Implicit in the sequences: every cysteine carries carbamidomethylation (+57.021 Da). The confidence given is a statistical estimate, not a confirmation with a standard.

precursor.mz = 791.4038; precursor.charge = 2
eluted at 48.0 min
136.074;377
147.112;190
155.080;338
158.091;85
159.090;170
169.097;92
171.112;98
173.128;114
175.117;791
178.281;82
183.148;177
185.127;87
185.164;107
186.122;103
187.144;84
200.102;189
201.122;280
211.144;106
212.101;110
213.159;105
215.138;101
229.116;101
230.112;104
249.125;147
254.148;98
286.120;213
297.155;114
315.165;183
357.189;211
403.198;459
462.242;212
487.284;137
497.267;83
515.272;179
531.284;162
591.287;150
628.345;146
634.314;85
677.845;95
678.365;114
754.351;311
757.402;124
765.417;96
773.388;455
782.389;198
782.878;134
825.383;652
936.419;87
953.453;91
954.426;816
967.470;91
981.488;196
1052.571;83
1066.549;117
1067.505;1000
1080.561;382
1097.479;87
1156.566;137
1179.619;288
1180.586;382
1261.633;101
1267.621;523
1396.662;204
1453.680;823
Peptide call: no confident match
Precursor neutral mass: 1580.793 Da

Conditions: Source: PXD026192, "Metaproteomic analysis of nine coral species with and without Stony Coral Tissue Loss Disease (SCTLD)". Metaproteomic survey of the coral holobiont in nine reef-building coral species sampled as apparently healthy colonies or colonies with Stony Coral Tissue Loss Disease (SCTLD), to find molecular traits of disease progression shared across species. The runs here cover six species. Sample conditions: organism: Dichocoenia stokesii; material: coral nubbin (tissue with skeleton). Digestion was done with trypsin. The instrument was Orbitrap Fusion Lumos.